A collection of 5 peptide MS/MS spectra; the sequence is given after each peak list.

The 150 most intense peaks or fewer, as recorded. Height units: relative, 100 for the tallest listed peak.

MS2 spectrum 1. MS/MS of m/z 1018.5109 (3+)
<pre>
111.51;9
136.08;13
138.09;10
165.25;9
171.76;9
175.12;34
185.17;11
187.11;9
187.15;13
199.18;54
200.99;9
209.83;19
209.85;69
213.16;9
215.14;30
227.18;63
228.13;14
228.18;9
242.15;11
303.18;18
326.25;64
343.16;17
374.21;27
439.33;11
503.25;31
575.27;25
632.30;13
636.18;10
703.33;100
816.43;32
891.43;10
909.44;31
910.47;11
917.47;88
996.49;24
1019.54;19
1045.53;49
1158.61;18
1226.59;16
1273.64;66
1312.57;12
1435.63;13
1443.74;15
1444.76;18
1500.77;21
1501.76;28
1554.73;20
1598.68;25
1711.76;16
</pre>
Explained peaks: 175.12 y1 +R, 303.18 y2 +Q, 374.21 y3 +A, 503.25 y4 +E, 632.30 y5 +E, 703.33 y6 +A, 816.43 y7 +I, 917.47 y8 +T, 1045.53 y9 +Q, 1158.61 y10 +L, 1273.64 y11 +D, 1443.74 y13 +GI, 1500.77 y14 +G, 909.44 b7, 996.49 b8 +S, 343.16 y6-H2O++, 891.43 b7-H2O, 187.11 a2, 185.17 internal VI-CO, 187.15 internal TI-CO, 213.16 internal VI, 215.14 internal TI, 228.13 internal LGG, 242.15 internal QL, 136.08 imm Y
Leading candidate: DVIDRYFSGTASQLGGIDLQTIAEEAQR
Estimated probability: 0.99
Not ruled out: none
Modifications: none
Theoretical neutral mass: 3052.5102 Da
Bonds covered: 15 of 27
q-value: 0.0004
Source protein: Glutamate synthase [NADPH] large chain (gltA, P39812)
Location: 743-770

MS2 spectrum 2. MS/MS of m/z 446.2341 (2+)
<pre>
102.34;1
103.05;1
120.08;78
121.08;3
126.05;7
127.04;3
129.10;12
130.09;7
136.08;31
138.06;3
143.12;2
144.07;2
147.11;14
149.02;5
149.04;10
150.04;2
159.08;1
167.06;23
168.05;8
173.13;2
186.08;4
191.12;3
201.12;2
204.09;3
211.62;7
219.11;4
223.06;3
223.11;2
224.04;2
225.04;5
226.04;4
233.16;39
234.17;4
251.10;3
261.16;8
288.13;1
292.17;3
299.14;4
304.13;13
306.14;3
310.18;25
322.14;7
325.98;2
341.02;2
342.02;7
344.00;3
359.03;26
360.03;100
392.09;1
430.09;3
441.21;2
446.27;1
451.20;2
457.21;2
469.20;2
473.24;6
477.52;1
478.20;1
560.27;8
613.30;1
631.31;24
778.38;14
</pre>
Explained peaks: 147.11 y1 +K, 310.18 y2 +Y, 473.24 y3 +Y, 560.27 y4 +S, 631.31 y5 +A, 778.38 y6 +F, 261.16 b2 +LF, 129.10 y1-H2O, 130.09 y1-NH3, 292.17 y2-H2O, 613.30 y5-H2O, 233.16 a2, 159.08 internal AS, 191.12 internal FA-CO, 219.11 internal FA, 223.11 internal SY-CO, 251.10 internal SY, 288.13 internal FAS-H2O, 304.13 internal ASY-H2O, 306.14 internal FAS, 322.14 internal ASY, 120.08 imm F, 136.08 imm Y, 121.08 imm F iso1, 234.17 a2 iso1
Leading candidate: LFASYYK
Estimated probability: 0.99
Not ruled out: none
Modifications: none
Theoretical neutral mass: 890.4538 Da
Bonds covered: 6 of 6
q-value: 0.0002
Source protein: Glutamate-1-semialdehyde 2,1-aminomutase (hemL, P30949)
Location: 379-385

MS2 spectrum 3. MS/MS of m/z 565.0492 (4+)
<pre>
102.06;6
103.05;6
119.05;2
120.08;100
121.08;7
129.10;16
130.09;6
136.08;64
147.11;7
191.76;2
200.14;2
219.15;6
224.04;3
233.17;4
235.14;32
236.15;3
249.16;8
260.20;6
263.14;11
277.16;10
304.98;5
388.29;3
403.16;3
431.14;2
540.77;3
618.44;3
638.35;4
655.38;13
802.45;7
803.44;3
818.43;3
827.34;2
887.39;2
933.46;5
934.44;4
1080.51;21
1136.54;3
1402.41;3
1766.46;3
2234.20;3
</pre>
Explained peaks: 147.11 y1 +K, 260.20 y2 +L, 388.29 y3 +K, 818.43 y7, 933.46 y8 +D, 1080.51 y9 +F, 540.77 y9++, 655.38 b6, 802.45 b7 +F, 129.10 y1-H2O, 130.09 y1-NH3, 638.35 b6-NH3, 235.14 internal YV-CO, 249.16 internal IY-CO, 263.14 internal YV, 277.16 internal IY, 102.06 imm E, 120.08 imm F, 136.08 imm Y, 121.08 imm F iso1, 236.15 internal YV-CO iso1
Leading candidate: KIIGNEFIYVFDDEADKLK
Estimated probability: 0.90
Not ruled out: none
Modifications: none
Theoretical neutral mass: 2256.1678 Da
Bonds covered: 8 of 18
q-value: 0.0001
Source protein: GMP synthase [glutamine-hydrolyzing] (guaA, P29727)
Location: 300-318

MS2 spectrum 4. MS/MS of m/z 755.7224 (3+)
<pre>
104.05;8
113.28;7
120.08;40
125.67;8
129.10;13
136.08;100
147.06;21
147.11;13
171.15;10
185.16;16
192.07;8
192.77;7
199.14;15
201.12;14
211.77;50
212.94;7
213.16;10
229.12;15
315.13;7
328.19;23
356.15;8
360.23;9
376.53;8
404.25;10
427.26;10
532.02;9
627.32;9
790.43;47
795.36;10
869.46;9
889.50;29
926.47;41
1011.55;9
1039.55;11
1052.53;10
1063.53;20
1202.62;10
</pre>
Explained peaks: 147.11 y1 +K, 404.25 y4 +LGS, 790.43 y8, 889.50 y9 +V, 1063.53 y10 +C[+71.0371], 627.32 b5, 869.46 b7 +IE, 926.47 b8 +G, 1039.55 b9 +I, 1202.62 b10 +Y, 129.10 y1-H2O, 136.08 imm Y
Leading candidate: DRLNQIEGIYC[+71.0371]VGSEILGSK
Estimated probability: 0.90
Not ruled out: none
Source protein: Arginine decarboxylase (speA, P21885)
Location: 296-315

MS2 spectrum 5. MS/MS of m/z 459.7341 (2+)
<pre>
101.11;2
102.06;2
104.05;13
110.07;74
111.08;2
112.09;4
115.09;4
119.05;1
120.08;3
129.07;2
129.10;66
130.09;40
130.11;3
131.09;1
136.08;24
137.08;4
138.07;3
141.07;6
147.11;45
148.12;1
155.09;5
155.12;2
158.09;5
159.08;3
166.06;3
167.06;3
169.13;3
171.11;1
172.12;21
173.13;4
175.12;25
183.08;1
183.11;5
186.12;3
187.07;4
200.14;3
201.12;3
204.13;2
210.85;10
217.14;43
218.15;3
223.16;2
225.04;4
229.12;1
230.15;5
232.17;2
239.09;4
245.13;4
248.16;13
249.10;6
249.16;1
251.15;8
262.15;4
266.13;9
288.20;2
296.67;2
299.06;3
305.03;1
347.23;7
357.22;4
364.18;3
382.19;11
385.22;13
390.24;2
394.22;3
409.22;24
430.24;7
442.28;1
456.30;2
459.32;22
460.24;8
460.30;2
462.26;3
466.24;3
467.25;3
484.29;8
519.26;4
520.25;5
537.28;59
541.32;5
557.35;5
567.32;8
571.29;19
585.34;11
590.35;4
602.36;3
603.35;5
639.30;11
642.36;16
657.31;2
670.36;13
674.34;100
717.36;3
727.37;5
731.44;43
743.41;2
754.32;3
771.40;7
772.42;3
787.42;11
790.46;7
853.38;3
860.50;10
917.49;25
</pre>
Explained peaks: 175.12 y1 +R, 262.15 y2 +S, 409.22 y3 +F, 537.28 y4 +Q, 674.34 y5 +H, 787.42 y6 +L, 394.22 y6++, 245.13 b2 +ML, 382.19 b3 +H, 657.31 b5 +QF, 158.09 y1-NH3, 519.26 y4-H2O, 520.25 y4-NH3, 364.18 b3-H2O, 639.30 b5-H2O, 217.14 a2, 223.16 internal LH-CO, 251.15 internal LH, 266.13 internal HQ, 104.05 imm M, 110.07 imm H, 112.09 imm R-NH3, 120.08 imm F, 111.08 imm H iso1
Leading candidate: MLHQFSR
Estimated probability: 0.99
Not ruled out: none
Modifications: none
Theoretical neutral mass: 917.4542 Da
Bonds covered: 6 of 6
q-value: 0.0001
Source protein: tRNA threonylcarbamoyladenosine dehydratase (tcdA, O32037)
Location: 1-7

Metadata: The material is from Bacillus subtilis subsp. subtilis str. 168. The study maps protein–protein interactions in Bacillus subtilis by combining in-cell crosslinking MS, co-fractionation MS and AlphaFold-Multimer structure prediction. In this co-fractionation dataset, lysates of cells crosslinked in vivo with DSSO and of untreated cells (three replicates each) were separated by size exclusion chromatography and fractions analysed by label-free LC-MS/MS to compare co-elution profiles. Protease: trypsin. Instrument used: Q Exactive.